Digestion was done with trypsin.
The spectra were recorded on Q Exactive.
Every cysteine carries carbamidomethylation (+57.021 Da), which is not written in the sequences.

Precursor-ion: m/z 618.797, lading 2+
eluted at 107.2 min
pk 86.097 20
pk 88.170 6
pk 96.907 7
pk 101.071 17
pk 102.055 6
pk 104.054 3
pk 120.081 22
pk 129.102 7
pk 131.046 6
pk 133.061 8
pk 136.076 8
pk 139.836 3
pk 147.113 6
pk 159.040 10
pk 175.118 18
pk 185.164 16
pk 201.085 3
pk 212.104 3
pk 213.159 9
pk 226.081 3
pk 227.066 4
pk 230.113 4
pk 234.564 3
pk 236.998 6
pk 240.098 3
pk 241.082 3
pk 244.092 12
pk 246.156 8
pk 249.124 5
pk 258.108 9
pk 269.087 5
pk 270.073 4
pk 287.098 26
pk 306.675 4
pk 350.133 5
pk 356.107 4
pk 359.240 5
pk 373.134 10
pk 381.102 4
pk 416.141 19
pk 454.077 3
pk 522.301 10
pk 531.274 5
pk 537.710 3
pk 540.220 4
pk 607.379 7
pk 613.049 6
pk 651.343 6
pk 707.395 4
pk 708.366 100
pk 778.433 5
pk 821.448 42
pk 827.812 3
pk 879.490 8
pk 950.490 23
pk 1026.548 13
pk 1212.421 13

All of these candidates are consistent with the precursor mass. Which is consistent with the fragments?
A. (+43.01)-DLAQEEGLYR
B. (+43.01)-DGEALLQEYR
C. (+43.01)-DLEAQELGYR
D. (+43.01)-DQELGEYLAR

The answer is D. b and y ions matched to peaks: 2 for A, 5 for B, 2 for C and 11 for D.

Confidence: strong, 85%
Explained peaks:
y1 +R	175.118
y2 +A	246.156
y3 +L	359.240
y4 +Y	522.301
y5 +E	651.343
y6 +G	708.366
y7 +L	821.448
y8 +E	950.490
b1 +(+43.01)-D	159.040
b2 +Q	287.098
b3 +E	416.141
b2-H2O	269.087
b2-NH3	270.073
a1	131.046
int. QE-CO	230.113
int. QE-H2O	240.098
int. QE	258.108
int. GEY	350.133
immonium L/I	86.097
immonium Q	101.071
immonium E	102.055
immonium Y	136.076